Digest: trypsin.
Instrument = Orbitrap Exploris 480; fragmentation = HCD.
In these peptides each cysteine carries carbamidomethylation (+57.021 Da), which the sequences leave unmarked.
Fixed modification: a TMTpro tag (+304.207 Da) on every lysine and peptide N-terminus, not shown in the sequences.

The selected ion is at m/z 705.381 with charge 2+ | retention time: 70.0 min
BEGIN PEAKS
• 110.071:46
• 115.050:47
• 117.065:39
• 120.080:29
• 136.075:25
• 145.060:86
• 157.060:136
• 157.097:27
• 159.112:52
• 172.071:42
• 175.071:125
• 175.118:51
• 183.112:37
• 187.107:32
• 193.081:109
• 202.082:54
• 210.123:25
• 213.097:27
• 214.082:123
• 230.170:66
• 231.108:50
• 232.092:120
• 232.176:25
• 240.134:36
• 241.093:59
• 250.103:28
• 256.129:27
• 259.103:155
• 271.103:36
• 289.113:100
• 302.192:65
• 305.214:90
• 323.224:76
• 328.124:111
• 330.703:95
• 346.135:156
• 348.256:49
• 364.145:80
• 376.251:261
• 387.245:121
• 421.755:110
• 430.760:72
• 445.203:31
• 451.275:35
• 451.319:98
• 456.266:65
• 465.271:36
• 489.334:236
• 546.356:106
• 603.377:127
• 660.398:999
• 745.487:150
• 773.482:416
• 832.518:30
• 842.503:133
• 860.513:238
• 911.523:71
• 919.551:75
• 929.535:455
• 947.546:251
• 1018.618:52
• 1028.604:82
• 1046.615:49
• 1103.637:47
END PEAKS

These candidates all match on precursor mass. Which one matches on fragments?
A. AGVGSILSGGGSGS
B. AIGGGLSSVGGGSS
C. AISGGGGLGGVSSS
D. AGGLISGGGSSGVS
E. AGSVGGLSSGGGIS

Option B.

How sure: secure
Annotation: 115.050 (int(GG)) | 117.065 (int(GS-CO)) | 145.060 (int(GS)) | 157.097 (int(VG)) | 159.112 (int(SV-CO)) | 172.071 (int(GGG)) | 175.071 (y2-H2O) | 187.107 (int(SV)) | 193.081 (y2) | 202.082 (int(GGS)) | 232.092 (y3-H2O) | 250.103 (y3) | 259.103 (int(GGGS)) | 289.113 (y4-H2O) | 305.214 (tag ion) | 346.135 (y5-H2O) | 348.256 (a1) | 364.145 (y5) | 376.251 (b1) | 445.203 (y6-H2O) | 489.334 (b2) | 546.356 (b3) | 603.377 (b4) | 660.398 (b5) | 745.487 (a6) | 773.482 (b6) | 832.518 (a7) | 842.503 (b7-H2O) | 860.513 (b7) | 919.551 (a8) | 929.535 (b8-H2O) | 947.546 (b8) | 1018.618 (a9) | 1028.604 (b9-H2O) | 1046.615 (b9) | 1103.637 (b10)